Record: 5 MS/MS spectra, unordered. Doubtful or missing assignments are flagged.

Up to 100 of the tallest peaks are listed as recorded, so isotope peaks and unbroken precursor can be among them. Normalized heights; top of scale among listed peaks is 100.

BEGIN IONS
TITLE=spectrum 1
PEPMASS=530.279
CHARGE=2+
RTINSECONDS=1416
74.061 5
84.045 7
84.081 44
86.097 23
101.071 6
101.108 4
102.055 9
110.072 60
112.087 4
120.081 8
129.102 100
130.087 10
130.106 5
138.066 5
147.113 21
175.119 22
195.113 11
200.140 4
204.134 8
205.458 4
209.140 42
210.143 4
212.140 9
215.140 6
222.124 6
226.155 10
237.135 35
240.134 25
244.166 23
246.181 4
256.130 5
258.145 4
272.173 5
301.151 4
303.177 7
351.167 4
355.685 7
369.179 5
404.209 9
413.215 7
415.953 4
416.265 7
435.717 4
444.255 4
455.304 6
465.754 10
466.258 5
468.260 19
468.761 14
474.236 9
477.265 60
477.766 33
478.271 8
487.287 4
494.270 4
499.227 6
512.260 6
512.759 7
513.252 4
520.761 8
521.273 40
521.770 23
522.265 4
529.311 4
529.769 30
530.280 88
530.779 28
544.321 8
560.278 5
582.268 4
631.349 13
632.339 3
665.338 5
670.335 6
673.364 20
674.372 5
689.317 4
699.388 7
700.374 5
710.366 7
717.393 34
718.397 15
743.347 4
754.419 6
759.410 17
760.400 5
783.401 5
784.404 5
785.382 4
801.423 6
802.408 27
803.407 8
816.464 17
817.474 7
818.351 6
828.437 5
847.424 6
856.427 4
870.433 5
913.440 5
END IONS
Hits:
1) EKEEQLQR - high
Elemental formula: C43H74N14O17
Observed mass: 1058.543 Da
Order not fixed by the main ion series: none
What each peak is: 175.119 is y1, 303.177 is y2, 416.265 is y3, 544.321 is y4, 673.364 is y5, 802.408 is y6, 465.754 is y7(2+), 258.145 is b2, 785.382 is y6-NH3, 240.134 is b2-H2O, 369.179 is b3-H2O, 102.055 is a1, 521.273 is parent-H2O(2+), 84.045 is imm(E-H2O), 84.081 is imm(K-NH3), 86.097 is imm(L/I), 101.071 is imm(Q), 101.108 is imm(K), 112.087 is imm(R-NH3), 466.258 is y7(2+)+i, 521.770 is parent-H2O(2+)+i, 674.372 is y5+i, 803.407 is y6+i

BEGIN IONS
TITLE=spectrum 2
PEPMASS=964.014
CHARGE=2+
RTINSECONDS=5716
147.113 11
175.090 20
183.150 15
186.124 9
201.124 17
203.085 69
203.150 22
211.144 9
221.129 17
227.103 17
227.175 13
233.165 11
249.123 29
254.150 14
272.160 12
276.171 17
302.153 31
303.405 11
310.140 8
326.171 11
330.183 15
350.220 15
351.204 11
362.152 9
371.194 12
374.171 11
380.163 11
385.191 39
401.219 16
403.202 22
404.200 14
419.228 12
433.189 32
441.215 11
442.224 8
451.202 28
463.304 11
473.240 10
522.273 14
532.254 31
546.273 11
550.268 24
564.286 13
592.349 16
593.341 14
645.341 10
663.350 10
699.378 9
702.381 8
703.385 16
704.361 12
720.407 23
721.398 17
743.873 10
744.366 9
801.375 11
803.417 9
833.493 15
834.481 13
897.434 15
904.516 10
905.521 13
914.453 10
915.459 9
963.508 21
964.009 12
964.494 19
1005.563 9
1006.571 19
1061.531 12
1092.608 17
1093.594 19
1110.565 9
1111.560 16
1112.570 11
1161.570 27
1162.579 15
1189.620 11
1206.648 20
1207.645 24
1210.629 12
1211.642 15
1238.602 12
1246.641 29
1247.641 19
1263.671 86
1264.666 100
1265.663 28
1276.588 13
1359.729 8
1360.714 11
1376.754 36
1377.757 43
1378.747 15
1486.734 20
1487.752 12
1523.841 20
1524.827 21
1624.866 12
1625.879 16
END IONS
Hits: unidentified
Observed mass: 1926.013 Da

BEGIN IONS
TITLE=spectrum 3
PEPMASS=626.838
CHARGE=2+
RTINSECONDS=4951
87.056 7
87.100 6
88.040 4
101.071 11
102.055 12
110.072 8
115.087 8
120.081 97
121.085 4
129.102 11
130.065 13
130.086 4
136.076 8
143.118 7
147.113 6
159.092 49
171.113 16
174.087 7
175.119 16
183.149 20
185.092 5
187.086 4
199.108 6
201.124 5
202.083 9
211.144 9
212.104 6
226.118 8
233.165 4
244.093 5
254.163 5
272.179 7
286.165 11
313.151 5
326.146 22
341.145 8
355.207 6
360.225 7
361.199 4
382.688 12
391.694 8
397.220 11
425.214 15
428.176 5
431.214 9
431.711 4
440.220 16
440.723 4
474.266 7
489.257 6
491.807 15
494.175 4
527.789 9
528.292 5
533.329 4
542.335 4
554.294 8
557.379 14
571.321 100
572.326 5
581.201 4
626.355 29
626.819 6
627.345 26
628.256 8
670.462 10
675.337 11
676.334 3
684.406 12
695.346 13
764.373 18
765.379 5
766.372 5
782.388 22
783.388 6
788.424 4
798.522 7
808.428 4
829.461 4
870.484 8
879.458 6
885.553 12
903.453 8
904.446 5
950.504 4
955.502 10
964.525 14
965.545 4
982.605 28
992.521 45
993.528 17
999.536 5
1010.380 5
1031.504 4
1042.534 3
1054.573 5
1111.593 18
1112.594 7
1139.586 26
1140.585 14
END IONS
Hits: not identified
Observed mass: 1251.661 Da

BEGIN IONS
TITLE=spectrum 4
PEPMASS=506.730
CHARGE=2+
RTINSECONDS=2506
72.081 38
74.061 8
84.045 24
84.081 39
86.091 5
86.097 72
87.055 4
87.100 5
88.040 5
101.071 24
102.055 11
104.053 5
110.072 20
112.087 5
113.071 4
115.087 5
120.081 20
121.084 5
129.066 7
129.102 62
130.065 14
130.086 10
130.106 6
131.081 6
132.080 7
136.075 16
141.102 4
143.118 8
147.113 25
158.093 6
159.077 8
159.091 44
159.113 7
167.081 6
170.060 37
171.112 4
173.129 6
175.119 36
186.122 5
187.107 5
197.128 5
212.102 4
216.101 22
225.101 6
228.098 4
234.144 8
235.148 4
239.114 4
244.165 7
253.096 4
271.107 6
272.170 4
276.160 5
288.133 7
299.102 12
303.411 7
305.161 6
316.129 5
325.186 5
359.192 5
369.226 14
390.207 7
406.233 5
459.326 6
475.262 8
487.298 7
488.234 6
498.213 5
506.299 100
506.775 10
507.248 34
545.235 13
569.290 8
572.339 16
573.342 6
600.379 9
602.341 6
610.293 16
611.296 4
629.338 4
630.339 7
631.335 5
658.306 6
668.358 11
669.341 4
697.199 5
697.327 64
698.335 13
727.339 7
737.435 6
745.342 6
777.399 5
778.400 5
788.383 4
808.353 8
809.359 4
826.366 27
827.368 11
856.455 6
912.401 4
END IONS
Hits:
1) WESGYNTR - high
Elemental formula: C44H61N13O15
Species: Homo sapiens
Observed mass: 1011.445 Da
Order not fixed by the main ion series: G4-Y5, N6-T7
What each peak is: 175.119 is y1, 390.207 is y3, 610.293 is y5, 697.327 is y6, 826.366 is y7, 316.129 is b2, 158.093 is y1-NH3, 808.353 is y7-H2O, 288.133 is a2, 498.213 is parent-NH3(2+), 74.061 is imm(T), 84.045 is imm(E-H2O), 87.055 is imm(N), 102.055 is imm(E), 112.087 is imm(R-NH3), 136.075 is imm(Y), 159.091 is imm(W), 611.296 is y5+i, 698.335 is y6+i, 809.359 is y7-H2O+i, 827.368 is y7+i

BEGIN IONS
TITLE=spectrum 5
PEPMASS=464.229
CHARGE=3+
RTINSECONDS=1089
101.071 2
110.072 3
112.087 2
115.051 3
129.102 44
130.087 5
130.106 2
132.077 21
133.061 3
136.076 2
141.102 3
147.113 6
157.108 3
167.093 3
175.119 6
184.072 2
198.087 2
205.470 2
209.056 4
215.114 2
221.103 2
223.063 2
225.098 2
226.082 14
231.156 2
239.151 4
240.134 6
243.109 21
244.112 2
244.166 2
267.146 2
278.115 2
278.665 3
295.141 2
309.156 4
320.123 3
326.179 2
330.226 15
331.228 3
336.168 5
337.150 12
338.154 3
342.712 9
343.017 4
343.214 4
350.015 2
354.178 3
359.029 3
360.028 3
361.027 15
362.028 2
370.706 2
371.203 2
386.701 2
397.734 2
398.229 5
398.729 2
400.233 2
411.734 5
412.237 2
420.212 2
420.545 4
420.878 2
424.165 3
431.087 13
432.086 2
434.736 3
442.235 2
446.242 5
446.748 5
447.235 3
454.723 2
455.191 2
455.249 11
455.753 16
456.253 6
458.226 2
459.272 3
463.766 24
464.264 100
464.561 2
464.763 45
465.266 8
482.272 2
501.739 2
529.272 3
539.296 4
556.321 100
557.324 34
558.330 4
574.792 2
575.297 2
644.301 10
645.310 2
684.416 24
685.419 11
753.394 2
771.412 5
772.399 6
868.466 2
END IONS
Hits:
1) AGPGAKGKDM[+15.9949]EEGK - moderate
Observed mass: 1389.665 Da
What each peak is: 147.113 is y1, 167.093 is y3(2+), 354.178 is b5, 482.272 is b6, 539.296 is b7, 129.102 is y1-H2O, 130.087 is y1-NH3, 336.168 is b5-H2O, 101.071 is a2, 458.226 is parent-H2O(3+), 130.106 is y1-H2O+i

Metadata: Material from Homo sapiens was analysed. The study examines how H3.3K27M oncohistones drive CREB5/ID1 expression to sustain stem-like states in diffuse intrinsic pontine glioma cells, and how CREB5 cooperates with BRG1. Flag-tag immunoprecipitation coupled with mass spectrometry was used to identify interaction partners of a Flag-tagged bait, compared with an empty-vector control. Whole-cell lysates of DIPG cells immunoprecipitated with anti-Flag affinity gel, eluates run on SDS-PAGE, Coomassie-stained bands excised, in-gel digested and analysed by LC-MS/MS on a Q Exactive HF; database search against human UniProt at 1% FDR. Experimental condition: material: anti-Flag immunoprecipitate from whole-cell lysate; extract: Flag affinity pull-down, SDS-PAGE gel bands. The proteins underwent trypsin digestion. Data were collected with HCD fragmentation on Q Exactive HF.